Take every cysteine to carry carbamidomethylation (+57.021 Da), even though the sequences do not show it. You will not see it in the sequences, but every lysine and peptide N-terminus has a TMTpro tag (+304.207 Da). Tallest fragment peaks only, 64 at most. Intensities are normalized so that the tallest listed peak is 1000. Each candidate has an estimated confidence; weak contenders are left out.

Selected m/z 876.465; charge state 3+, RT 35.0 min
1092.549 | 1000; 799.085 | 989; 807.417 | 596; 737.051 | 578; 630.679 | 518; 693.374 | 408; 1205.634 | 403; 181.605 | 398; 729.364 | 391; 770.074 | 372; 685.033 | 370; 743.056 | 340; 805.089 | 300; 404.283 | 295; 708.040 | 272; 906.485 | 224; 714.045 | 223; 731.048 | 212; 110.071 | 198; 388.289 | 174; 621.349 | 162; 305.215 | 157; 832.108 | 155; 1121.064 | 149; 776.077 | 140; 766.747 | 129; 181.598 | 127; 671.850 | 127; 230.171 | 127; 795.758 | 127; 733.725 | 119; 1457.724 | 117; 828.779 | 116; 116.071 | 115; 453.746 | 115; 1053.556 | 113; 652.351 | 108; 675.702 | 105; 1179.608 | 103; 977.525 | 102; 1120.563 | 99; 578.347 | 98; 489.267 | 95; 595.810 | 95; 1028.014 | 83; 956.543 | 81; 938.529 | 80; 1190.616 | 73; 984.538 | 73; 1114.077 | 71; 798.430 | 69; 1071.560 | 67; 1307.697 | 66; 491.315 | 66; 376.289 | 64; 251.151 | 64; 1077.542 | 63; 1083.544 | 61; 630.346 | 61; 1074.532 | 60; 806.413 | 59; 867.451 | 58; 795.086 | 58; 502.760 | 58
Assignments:
116.071,y1 +P
404.283,b1 +V
491.315,b2 +S
578.347,b3 +S
693.374,b4 +D
807.417,b5 +N
906.485,b6 +V
977.525,b7 +A
1092.549,b8 +D
1205.634,b9 +L
671.850,b10²⁺ +H
1457.724,b11 +D
729.364,b11²⁺
1114.077,b15²⁺
1074.532,b8-H2O
376.289,a1
798.430,internal DKYS
110.071,immonium H
305.215,intact tag
Proposed peptides: {"VSSDNVADLHDKYSSVSVP": 0.99}
Mods: only the fixed ones
Calculated monoisotopic mass: 2626.3736 Da
Intensity explained: 37%
Backbone bonds with an ion: 13 of 18
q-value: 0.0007
Observed mass: 2626.373 Da

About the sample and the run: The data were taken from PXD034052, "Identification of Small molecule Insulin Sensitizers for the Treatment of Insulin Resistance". The sample was obtained from Mus musculus. Sample conditions: multiplex: pooled TMTpro-16plex channels of mixed experimental conditions. Proteolytic enzyme: trypsin. Precursors were fragmented using HCD; instrument: Orbitrap Eclipse.